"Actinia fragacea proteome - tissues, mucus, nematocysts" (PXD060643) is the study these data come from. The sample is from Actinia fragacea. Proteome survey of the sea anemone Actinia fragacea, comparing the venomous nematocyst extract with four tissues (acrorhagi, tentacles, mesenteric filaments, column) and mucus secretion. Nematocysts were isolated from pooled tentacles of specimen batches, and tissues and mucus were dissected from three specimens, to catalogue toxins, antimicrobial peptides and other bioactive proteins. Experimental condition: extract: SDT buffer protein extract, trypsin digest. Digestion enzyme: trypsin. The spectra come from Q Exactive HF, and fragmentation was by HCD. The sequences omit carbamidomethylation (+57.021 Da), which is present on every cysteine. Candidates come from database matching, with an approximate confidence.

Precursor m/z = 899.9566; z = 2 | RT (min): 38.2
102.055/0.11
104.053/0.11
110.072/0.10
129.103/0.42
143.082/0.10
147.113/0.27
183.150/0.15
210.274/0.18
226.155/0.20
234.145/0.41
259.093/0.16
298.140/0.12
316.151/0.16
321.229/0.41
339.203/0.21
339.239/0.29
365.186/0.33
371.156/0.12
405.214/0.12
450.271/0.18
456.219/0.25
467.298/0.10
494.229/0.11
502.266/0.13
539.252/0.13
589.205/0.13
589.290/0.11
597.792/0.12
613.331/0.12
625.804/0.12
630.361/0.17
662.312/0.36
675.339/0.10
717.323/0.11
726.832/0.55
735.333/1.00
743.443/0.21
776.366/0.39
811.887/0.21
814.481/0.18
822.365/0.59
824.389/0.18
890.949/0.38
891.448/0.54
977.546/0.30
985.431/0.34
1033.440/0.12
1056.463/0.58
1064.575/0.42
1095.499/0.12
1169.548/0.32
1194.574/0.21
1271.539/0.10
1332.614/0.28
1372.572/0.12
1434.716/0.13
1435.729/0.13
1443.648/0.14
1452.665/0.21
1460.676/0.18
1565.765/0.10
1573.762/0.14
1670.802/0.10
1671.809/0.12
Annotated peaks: 147.11 = y1 +K | 234.15 = y2 +S | 365.19 = y3 +M | 494.23 = y4 +Q(deam) | 735.33 = y7 +PGS | 822.37 = y8 +S | 985.43 = y9 +Y | 1056.46 = y10 +A | 1169.55 = y11 +L | 1332.61 = y12 +Y | 1460.68 = y13 +Q | 1573.76 = y14 +I | 1670.80 = y15 +P | 226.16 = b2 +KP | 339.24 = b3 +I | 467.30 = b4 +Q | 630.36 = b5 +Y | 743.44 = b6 +L | 814.48 = b7 +A | 977.55 = b8 +Y | 1064.58 = b9 +S | 1434.72 = b13 | 1565.77 = b14 +M | 129.10 = y1-H2O | 717.32 = y7-H2O | 1443.65 = y13-NH3 | 321.23 = b3-H2O | 450.27 = b4-NH3 | 613.33 = b5-NH3 | 890.95 = precursor-H2O++ | 891.45 = precursor-NH3++ | 339.20 = internal-PIQ | 371.16 = internal-PGSQ(deam) | 405.21 = internal-IQY | 502.27 = internal-PIQY | 104.05 = immonium M | 1435.73 = b13 13C | 1671.81 = y15 13C
Possible peptides:
  KPIQYLAYSPGSQ(deam)MSK 98%
Chemical formula: C81H127N19O25S
Cleavages seen: 13 of 15
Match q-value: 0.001
Source protein: Uncharacterized protein LOC116297541 (LOC116297541, A0A6P8I287)
Neutral mass: 1797.899 Da
Order taken from the database: P10-S12